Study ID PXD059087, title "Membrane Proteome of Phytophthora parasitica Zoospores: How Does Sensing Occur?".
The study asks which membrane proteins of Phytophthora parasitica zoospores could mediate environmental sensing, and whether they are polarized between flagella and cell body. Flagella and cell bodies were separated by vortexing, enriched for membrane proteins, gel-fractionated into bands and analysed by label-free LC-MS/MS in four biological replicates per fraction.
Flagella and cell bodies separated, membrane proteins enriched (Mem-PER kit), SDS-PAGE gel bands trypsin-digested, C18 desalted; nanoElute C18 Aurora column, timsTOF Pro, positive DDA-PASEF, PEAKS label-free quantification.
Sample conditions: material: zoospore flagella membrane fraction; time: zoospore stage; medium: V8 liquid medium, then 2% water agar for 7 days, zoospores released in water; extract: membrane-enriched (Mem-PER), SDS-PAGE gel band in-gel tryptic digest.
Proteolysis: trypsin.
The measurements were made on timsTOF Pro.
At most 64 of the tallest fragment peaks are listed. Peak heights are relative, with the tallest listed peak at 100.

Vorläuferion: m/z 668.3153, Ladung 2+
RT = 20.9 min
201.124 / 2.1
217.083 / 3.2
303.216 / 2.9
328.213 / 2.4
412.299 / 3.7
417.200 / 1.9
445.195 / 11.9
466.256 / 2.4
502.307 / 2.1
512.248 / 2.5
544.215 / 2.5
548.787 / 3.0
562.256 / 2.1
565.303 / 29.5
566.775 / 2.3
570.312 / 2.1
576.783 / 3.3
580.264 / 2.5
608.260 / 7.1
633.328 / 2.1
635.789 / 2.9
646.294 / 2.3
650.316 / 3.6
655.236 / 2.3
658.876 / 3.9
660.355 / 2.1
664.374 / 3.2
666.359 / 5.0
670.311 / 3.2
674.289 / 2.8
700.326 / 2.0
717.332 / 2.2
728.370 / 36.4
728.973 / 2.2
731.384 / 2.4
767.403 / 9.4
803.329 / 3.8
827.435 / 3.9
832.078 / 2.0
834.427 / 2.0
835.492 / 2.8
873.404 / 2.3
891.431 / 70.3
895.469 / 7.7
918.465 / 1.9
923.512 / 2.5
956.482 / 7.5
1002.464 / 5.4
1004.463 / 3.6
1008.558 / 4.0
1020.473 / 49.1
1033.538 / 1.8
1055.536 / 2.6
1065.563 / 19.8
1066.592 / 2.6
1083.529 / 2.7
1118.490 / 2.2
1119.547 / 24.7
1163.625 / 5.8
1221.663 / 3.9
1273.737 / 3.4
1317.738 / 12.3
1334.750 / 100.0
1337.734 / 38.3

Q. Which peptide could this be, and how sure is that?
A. SEVEYYSM(ox)LAK
Confidence in the match: 0.99

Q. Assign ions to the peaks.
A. 891.431: y7, 1020.473: y8, 728.370: y6, 565.303: y5, 1119.547: y9, 445.195: b4, 956.482: y8-CH4SO, 608.260: b5, 1002.464: y8-H2O, 827.435: y7-CH4SO, 664.374: y6-CH4SO, 217.083: b2, 580.264: a5, 1118.490: b9, 201.124: y2-NH3, 417.200: a4

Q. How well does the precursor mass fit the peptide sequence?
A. Calculated m/z 668.3105 implies an error of +7.2 ppm.

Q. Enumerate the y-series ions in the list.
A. y5, y6, y7, y8 and y9.

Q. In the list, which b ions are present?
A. b2, b4, b5 and b9.